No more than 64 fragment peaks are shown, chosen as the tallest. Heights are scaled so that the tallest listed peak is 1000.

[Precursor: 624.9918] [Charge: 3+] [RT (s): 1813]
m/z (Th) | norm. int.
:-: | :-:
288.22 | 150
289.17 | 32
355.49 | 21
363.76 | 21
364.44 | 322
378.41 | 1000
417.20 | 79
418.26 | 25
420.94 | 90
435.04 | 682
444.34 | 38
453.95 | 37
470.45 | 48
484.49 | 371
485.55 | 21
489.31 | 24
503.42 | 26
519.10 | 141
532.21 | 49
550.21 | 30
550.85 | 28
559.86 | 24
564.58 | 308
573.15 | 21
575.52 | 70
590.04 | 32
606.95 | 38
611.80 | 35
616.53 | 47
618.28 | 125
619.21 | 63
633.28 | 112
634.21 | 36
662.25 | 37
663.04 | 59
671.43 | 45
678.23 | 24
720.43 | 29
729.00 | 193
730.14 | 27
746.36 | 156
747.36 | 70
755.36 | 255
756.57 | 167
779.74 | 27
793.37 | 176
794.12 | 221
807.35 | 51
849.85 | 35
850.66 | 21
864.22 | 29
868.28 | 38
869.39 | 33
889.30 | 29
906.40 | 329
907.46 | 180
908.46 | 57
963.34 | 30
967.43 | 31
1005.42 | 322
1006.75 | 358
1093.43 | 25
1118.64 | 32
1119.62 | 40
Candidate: [TMT6plex]-MQEHIVC[Carbamidomethyl]LTDEIR
Posterior probability: 0.99
PTMs: a TMT 6/10/11-plex tag on the N-terminus and carbamidomethylation on C7; Elemental formula: C76[13C]4H134N21[15N]O25S2; Error: +5.3 ppm; Cleavages seen: 11 of 12; Organism: Homo sapiens
Marked peaks: 288.22 is y2 | 378.41 is b4 2+ | 417.20 is y3 | 418.26 is y3 13C | 435.04 is b5 2+ | 484.49 is b6 2+ | 489.31 is b2 | 503.42 is y8 2+ | 532.21 is y4 | 559.86 is y9 2+ | 564.58 is b7 2+ | 618.28 is b3 | 619.21 is b3 13C | 633.28 is y5 | 634.21 is y5 13C | 671.43 is b9 2+ | 729.00 is b10 2+ | 746.36 is y6 | 747.36 is y6 13C | 755.36 is b4 | 793.37 is b11 2+ | 849.85 is b12 2+ | 906.40 is y7 | 907.46 is y7 13C | 967.43 is b6 | 1005.42 is y8 | 1118.64 is y9

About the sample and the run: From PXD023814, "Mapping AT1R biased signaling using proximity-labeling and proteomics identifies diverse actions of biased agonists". Taxon: Homo sapiens. Conditions of this sample: material: cells (streptavidin-enriched proximity-labeled proteins); genotype: doxycycline-inducible AT1R-APEX overexpression; extract: biotin-streptavidin enrichment; method: TMT multiplexed labeling, Orbitrap. Peptides were produced with trypsin as the protease. The experiment used CID for fragmentation. The fragment scans are low resolution (about ±0.5 m/z).